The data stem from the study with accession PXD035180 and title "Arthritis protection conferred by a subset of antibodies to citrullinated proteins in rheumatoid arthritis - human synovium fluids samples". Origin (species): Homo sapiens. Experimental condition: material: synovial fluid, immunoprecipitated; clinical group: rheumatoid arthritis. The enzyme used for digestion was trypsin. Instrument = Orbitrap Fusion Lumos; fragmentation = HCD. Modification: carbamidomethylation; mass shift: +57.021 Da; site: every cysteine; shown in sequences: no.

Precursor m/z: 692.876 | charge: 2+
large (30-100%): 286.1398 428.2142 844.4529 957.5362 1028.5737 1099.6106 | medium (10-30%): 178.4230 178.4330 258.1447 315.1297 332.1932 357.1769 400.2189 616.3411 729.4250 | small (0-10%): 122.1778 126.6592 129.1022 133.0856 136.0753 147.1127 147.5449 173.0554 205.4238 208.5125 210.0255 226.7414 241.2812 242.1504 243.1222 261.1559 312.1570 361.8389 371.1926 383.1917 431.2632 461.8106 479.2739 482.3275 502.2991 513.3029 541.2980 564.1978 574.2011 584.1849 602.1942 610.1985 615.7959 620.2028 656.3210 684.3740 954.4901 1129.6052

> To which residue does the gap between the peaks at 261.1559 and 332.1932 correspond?
The difference is 71.0373, which corresponds to alanine (A), residue mass 71.0371.

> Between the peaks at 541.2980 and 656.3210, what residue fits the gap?
A gap of 115.0230 fits aspartate (D), residue mass 115.0269.

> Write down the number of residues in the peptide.
The peptide has 14 residues.

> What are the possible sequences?
DGIAALDLNAVANK (0.99)

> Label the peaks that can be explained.
129.1022  y(1)-H2O
147.1127  y(1)
173.0554  b(2)
242.1504  int GIA
258.1447  a(3)
261.1559  y(2)
286.1398  b(3)
332.1932  y(3)
357.1769  b(4)
371.1926  int AALD
400.2189  a(5)
428.2142  b(5)
431.2632  y(4)
479.2739  y(9)^2
502.2991  y(5)
513.3029  a(6)
541.2980  b(6)
616.3411  y(6)
656.3210  b(7)
729.4250  y(7)
844.4529  y(8)
954.4901  b(10)
957.5362  y(9)
1028.5737  y(10)
1099.6106  y(11)

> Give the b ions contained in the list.
b2, b3, b4, b5, b6, b7 and b10.